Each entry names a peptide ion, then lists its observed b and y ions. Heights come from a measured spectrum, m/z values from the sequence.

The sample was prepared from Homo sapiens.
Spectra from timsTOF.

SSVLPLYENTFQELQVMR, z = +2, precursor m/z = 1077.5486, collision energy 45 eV
274.14	233	b3
306.16	999	y2
387.22	451	b4
405.23	548	y3
484.28	242	b5
533.29	383	y4
597.36	286	b6
646.37	281	y5
760.42	291	b7
775.41	257	y6
889.47	233	b8
903.47	194	y7
1003.51	271	b9
1050.54	194	y8
1104.56	344	b10
1151.59	383	y9
1251.63	364	b11
1265.63	393	y10
1379.68	223	b12
1394.67	199	y11
1508.73	267	b13
1557.74	247	y12

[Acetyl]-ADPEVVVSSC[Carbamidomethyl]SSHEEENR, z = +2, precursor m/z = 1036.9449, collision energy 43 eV
554.25	586	b5
653.31	999	b6
676.29	652	y5
813.35	652	y6
987.41	717	y8

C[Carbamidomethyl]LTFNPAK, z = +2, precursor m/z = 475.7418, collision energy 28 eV
218.15	251	y2
274.12	278	b2
315.20	814	y3
375.17	368	b3
429.25	885	y4
522.24	275	b4
576.31	320	y5
636.28	275	b5
677.36	999	y6
733.33	132	b6
790.45	266	y7
804.37	90	b7

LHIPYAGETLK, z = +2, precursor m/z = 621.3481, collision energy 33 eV
251.15	980	b2
361.24	270	y3
364.23	555	b3
490.29	444	y4
547.31	270	y5
618.35	133	y6
624.35	140	b5
695.39	213	b6
781.41	308	y7
878.46	999	y8
982.50	118	b9
991.55	296	y9

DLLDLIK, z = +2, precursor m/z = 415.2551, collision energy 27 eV
260.20	309	y2
342.20	789	b3
373.28	433	y3
457.23	249	b4
488.31	382	y4
570.31	249	b5
601.39	999	y5
714.48	163	y6

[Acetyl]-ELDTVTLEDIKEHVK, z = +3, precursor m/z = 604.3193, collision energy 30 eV
501.22	464	b4
606.34	928	y10^2
640.38	922	y5
655.87	835	y11^2
701.34	811	b6
706.39	540	y12^2
753.46	317	y6
763.91	999	y13^2
814.42	494	b7
820.45	394	y14^2
868.49	182	y7
997.53	270	y8
1110.62	182	y9
1211.66	200	y10

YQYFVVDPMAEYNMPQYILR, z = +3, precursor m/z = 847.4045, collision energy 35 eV
288.20	941	y2
292.13	250	b2
455.19	999	b3
460.75	663	y7^2
564.35	739	y4
599.31	970	y9^2
602.26	557	b4
663.83	480	y10^2
692.41	557	y5
701.33	346	b5
789.46	922	y6
800.40	403	b6
813.39	663	y13^2
915.42	692	b7
920.50	490	y7
969.98	403	y16^2
1012.48	279	b8
1034.55	250	y8
1043.51	682	y17^2
1125.04	836	y18^2
1143.52	423	b9
1197.61	403	y9
1214.56	375	b10
1343.60	836	b11

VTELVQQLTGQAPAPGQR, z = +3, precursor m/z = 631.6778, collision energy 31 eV
330.17	472	b3
348.69	459	y7^2
443.25	425	b4
457.25	225	y4
528.29	378	y5
542.32	247	b5
548.30	434	y11^2
625.34	999	y6
670.38	264	b6
696.38	400	y7
798.44	417	b7
824.44	306	y8
846.96	378	y16^2
881.46	213	y9
911.52	276	b8
982.51	119	y10
1268.68	140	b12

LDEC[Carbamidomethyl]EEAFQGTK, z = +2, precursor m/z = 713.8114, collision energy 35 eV
305.18	591	y3
358.16	709	b3
433.24	822	y4
518.19	129	b4
580.31	408	y5
647.23	483	b5
651.35	537	y6
776.28	585	b6
780.39	999	y7
847.31	483	b7
909.43	682	y8
994.38	285	b8
1069.46	483	y9
1122.44	430	b9
1198.50	290	y10
1313.53	687	y11

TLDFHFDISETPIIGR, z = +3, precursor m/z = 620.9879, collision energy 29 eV
278.18	953	y5^2
330.17	814	b3
345.22	867	y3
458.31	622	y4
538.76	780	b9^2
555.36	999	y5
614.29	404	b5
653.80	986	b11^2
656.41	814	y6
692.86	834	y12^2
761.36	761	b6
785.45	635	y7
815.41	596	b14^2
823.91	721	y14^2
872.48	661	y8
876.39	205	b7
989.47	318	b8
1076.50	258	b9
1205.55	642	b10
1306.59	298	b11

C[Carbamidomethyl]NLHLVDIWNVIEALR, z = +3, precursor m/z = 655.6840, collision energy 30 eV
359.24	976	y3
488.28	999	y4
601.37	407	y5
700.44	604	y6
814.48	685	y7
852.40	430	b7

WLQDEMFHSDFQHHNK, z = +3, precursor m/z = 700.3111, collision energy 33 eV
261.16	560	y2
300.17	577	b2
398.21	283	y3
405.70	605	y6^2
428.23	189	b3
506.73	938	y8^2
535.27	760	y4
543.26	466	b4
544.24	894	b8^2
575.26	999	y9^2
648.80	316	y10^2
714.32	932	y11^2
778.84	677	y12^2
810.40	266	y6
836.35	766	y13^2
900.38	694	y14^2
925.43	266	y7
956.92	128	y15^2
1012.46	444	y8
1149.52	411	y9